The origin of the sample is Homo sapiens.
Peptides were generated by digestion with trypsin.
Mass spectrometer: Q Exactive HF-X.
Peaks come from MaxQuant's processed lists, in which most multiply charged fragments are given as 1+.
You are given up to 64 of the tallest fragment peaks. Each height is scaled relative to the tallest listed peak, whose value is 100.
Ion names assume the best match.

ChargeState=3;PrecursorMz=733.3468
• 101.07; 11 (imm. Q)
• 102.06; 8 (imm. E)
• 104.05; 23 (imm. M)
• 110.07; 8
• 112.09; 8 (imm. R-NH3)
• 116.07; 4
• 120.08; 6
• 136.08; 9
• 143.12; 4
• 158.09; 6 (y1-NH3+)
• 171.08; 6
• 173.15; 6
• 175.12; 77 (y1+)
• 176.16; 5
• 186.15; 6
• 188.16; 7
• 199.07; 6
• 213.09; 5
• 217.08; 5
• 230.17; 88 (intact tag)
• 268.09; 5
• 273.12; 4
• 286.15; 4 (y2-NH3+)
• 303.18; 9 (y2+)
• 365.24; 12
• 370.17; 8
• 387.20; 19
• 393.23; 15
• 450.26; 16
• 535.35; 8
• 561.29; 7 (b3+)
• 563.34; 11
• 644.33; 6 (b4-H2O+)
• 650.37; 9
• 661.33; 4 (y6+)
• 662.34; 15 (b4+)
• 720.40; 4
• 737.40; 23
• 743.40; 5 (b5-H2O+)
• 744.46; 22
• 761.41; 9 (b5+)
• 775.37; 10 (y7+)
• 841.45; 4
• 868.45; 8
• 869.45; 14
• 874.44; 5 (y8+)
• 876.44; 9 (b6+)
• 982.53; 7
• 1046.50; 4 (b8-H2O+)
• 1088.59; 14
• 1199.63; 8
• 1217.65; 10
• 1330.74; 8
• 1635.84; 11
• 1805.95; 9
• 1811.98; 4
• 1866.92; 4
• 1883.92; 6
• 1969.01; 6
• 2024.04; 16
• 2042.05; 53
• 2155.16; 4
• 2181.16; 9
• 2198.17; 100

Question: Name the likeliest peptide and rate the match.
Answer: [TMT6plex]-MAETVDTSEMVNGATEQR (99%)

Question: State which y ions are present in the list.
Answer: y1, y2, y6, y7 and y8.

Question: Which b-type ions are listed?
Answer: b3, b4, b5 and b6.

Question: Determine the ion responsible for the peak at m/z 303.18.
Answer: Peak at m/z 303.18, assigned y2+: the last 2 residues (QR), charge 1+.